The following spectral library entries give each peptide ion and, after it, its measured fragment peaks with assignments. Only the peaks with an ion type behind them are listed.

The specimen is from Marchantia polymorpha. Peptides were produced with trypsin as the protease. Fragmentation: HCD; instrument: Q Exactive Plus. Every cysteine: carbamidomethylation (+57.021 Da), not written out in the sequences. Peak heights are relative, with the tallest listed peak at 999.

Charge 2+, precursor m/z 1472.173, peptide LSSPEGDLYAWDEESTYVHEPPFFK
227.101 45 [internal PE]
284.123 39 [internal PEG]
294.181 31 [y2]
399.150 210 [internal PEGD]
489.249 31 [internal PPFF]
512.231 47 [internal PEGDL]
514.246 31 [b5]
538.299 90 [y4]
635.352 999 [y5]
668.286 104 [b7-H2O]
675.294 37 [internal PEGDLY]
686.296 83 [b7]
764.400 96 [y6]
781.373 62 [b8-H2O]
799.375 58 [b8]
901.454 197 [y7]
944.431 60 [b9-H2O]
962.444 68 [b9]
1000.526 76 [y8]
1015.463 57 [b10-H2O]
1033.473 46 [b10]
1129.520 42 [y18++]
1163.591 62 [y9]
1215.532 54 [y20++]
1328.597 237 [y22++]
1334.576 42 [b12]
1351.666 116 [y11]
1372.114 126 [y23++]
1463.660 154 [b13]
1480.704 80 [y12]
1609.750 105 [y13]
1724.770 184 [y14]
1910.843 176 [y15]
1981.899 183 [y16]
2144.990 61 [y17]
ID confidence: very high

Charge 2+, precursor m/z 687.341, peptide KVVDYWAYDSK
101.108 50 [a1]
129.102 999 [y1-H2O]
130.086 59 [y1-NH3]
136.076 65 [Y immonium]
147.112 91 [y1]
211.144 32 [b2-NH3]
216.134 46 [y2-H2O]
228.170 52 [b2]
234.144 231 [y2]
327.239 25 [b3]
349.172 50 [y3]
442.262 46 [b4]
465.179 29 [internal DYW]
512.233 81 [y4]
536.214 59 [internal DYWA]
583.270 104 [y5]
678.331 27 [precursor-H2O++]
678.816 26 [precursor-NH3++]
769.344 61 [y6]
862.439 31 [b7]
932.411 101 [y7]
1047.434 85 [y8]
1140.517 46 [b9]
1146.509 231 [y9]
1245.572 107 [y10]
ID confidence: very high